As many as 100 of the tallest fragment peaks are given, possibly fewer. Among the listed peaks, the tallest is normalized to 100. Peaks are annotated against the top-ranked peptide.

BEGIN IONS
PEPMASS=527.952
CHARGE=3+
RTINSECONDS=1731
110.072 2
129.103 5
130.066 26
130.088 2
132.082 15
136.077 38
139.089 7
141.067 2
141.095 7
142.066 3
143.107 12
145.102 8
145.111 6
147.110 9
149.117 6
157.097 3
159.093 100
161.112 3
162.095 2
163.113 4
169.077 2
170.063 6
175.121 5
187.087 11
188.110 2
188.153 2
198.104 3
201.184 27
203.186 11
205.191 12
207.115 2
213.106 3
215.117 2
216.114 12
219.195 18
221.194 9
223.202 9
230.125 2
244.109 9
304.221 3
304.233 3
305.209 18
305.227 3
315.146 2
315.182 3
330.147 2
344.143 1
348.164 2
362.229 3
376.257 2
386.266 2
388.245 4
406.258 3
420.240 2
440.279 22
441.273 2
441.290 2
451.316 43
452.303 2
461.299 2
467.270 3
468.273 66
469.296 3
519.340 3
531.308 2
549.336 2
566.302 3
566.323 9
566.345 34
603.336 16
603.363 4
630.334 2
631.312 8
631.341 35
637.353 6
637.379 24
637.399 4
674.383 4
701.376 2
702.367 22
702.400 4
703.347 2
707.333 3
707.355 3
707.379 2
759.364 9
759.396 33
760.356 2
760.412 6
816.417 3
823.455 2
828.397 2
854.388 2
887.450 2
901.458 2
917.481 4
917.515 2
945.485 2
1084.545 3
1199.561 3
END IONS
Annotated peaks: {"136.08": "Imm-Y", "159.09": "Imm-W", "216.11": "internal GW-CO", "244.11": "internal GW", "305.21": "tag ion", "315.15": "internal AGW", "440.28": "a1", "451.32": "y1", "468.27": "b1", "566.35": "y2", "603.34": "a2", "631.34": "b2", "637.38": "y3", "674.38": "a3", "702.37": "b3", "759.40": "b4", "823.46": "y4", "917.48": "a5", "945.49": "b5"}
Sequence: (itraq8)-YYAGWADK(itraq8)
Probability: 99%
PTMs: an iTRAQ 8-plex tag on the N-terminus and an iTRAQ 8-plex tag on K8
Calculated mass: 1580.8449 Da
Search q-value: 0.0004
Measured neutral mass: 1580.834 Da
Order not shown by the fragments: none

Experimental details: The sample comes from Felis catus. Conditions of this sample: time: 7 days post-infection. Proteins were digested with trypsin. The measurements were made on TripleTOF 5600.